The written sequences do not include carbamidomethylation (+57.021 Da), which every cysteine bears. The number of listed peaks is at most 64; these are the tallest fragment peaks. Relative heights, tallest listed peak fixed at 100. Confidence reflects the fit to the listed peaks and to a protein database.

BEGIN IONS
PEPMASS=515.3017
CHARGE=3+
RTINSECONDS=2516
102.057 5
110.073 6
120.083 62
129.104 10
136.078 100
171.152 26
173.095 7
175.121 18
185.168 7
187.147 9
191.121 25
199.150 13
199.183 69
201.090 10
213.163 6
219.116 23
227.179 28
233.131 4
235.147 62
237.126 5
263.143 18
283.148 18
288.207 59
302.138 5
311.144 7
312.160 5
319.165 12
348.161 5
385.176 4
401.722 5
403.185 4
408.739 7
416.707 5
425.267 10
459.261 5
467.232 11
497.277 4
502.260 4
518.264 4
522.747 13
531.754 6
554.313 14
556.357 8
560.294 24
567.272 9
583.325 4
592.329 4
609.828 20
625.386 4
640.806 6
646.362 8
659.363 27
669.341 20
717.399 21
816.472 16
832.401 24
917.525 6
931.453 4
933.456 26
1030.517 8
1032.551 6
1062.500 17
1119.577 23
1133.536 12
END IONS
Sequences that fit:
#1 IIVVSDTVAKDDLR (99%)
Mods: none; Molecular formula: C67H118N18O23; Precursor mass error: +13.9 ppm; Matched intensity: 34%; Bond coverage: 11 of 13; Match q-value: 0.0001
Peaks accounted for: a2+ (199.183), y2+ (288.207), b2+ (227.179), y12++ (659.363), y10++ (560.294), y10+ (1119.577), y6+ (717.399), y11++ (609.828), y1+ (175.121), y7+ (816.472), y5+ (646.362), y7++ (408.739), y8+ (917.525), y9+ (1032.551), int VSD (302.138), y8++ (459.261), y4+ (518.264), int VSDT (403.185)

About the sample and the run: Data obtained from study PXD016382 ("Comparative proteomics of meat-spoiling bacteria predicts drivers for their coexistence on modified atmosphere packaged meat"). Recorded for this sample: material: bacterial cells; medium: meat simulation medium; time: exponential growth phase. Digestion enzyme: trypsin. Instrument: Q Exactive HF-X; fragmentation: HCD.